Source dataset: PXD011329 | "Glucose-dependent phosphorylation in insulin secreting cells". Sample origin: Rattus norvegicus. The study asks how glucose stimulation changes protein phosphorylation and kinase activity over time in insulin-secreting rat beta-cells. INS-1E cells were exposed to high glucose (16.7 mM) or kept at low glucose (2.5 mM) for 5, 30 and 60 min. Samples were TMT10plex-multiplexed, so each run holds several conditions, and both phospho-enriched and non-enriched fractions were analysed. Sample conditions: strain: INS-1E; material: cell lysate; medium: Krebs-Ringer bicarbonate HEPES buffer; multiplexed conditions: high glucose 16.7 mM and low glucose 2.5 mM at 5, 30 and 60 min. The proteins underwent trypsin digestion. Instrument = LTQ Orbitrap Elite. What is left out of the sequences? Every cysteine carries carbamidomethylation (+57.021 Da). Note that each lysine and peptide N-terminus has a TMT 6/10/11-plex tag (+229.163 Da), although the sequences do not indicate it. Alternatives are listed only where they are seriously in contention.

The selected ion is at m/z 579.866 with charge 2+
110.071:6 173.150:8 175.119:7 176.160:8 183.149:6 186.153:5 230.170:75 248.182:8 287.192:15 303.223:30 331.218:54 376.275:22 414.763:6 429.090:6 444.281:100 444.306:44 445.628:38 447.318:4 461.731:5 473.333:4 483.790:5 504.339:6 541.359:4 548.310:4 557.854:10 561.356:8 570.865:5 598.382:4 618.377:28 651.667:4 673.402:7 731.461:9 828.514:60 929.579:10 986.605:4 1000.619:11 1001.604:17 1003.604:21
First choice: TPLGGQK, 0.99
Elemental formula: C46[13C]8H93N11[15N]2O14 | Backbone bonds with an ion: 6 of 6 | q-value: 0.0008 | Precursor neutral mass: 1157.717 Da | Stretches of unproven order: none
Labelled peaks:
* 376.275 = y1 +K
* 504.339 = y2 +Q
* 561.356 = y3 +G
* 618.377 = y4 +G
* 731.461 = y5 +L
* 828.514 = y6 +P
* 414.763 = y6^2+
* 331.218 = b1 +T
* 541.359 = b3 +PL
* 598.382 = b4 +G
* 303.223 = a1
* 570.865 = p-H2O^2+
* 230.170 = cleaved tag